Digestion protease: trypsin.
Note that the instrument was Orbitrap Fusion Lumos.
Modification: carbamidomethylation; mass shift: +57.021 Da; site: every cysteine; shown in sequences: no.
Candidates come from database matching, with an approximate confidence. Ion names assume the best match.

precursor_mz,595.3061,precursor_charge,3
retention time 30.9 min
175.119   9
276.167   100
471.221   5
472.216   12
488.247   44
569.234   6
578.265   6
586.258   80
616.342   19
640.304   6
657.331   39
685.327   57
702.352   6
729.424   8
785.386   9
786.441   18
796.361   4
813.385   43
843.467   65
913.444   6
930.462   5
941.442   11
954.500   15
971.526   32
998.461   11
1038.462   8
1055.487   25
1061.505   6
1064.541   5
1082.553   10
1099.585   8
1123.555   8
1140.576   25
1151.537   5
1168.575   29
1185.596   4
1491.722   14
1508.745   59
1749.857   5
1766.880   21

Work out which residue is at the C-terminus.
Arginine, R.

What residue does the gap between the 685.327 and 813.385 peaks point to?
The residue mass of glutamine (Q) is 128.059, which matches the gap of 128.058.

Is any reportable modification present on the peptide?
None.

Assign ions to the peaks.
175.119 (y1 +R) | 276.167 (y2 +T) | 786.441 (y7) | 843.467 (y8 +G) | 971.526 (y9 +Q) | 1099.585 (y10 +Q) | 472.216 (b4) | 586.258 (b5 +N) | 685.327 (b6 +V) | 813.385 (b7 +Q) | 941.442 (b8 +Q) | 471.221 (b8++) | 998.461 (b9 +G) | 1508.745 (b14) | 954.500 (y9-NH3) | 1082.553 (y10-NH3) | 569.234 (b5-NH3) | 796.361 (b7-NH3) | 1491.722 (b14-NH3) | 657.331 (a6) | 785.386 (a7) | 913.444 (a8)

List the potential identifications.
RGEENVQQGDLKPGTR [99%]

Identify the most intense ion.
The signal at m/z 276.167 is annotated y2: the last 2 residues (TR), charge 1+.

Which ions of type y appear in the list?
y1, y2, y7, y8, y9 and y10.